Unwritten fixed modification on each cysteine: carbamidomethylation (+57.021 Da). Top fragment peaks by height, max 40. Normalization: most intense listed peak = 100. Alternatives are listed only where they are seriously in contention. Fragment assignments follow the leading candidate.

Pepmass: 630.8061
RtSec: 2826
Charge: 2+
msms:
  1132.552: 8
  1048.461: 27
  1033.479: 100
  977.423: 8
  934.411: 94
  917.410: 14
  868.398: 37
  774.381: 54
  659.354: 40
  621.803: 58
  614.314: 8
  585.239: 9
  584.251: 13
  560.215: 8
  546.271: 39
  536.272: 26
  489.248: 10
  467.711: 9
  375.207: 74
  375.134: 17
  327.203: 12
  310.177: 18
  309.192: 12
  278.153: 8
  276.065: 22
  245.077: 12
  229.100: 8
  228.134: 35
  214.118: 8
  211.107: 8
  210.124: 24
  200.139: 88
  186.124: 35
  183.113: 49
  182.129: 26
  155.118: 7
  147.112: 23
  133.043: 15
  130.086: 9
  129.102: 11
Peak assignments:
- y1, 147.112
- y2, 278.153
- y3, 375.207
- y4, 489.248
- y5, 546.271
- y6, 659.354
- y7, 774.381
- y8, 934.411
- y8(2+), 467.711
- y9, 1033.479
- y10, 1132.552
- b2, 228.134
- b3, 327.203
- y1-H2O, 129.102
- y1-NH3, 130.086
- b2-H2O, 210.124
- b2-NH3, 211.107
- b3-H2O, 309.192
- b3-NH3, 310.177
- b5-H2O, 584.251
- b5-NH3, 585.239
- b8-H2O, 868.398
- a2, 200.139
- parent-H2O(2+), 621.803
- int. PM, 229.100
- int. CD, 276.065
- int. VCD, 375.134
- immonium C(cam), 133.043
Putative peptide: QVVCDLGNPMK
Estimated probability: 0.99
Modifications: only the fixed ones; Formula: C52H89N15O17S2; Monoisotopic mass: 1259.6002 Da; Cleavages seen: 10 of 10; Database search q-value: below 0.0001; Source protein: Integrin alpha-V (ITGAV, P06756); Protein positions: 708-718; Protein's organism: Homo sapiens

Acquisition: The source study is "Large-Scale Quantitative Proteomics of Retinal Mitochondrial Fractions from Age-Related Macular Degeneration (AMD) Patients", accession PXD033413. Organism of origin: Homo sapiens. Digestion enzyme: trypsin. Instrument used: Orbitrap Fusion Lumos.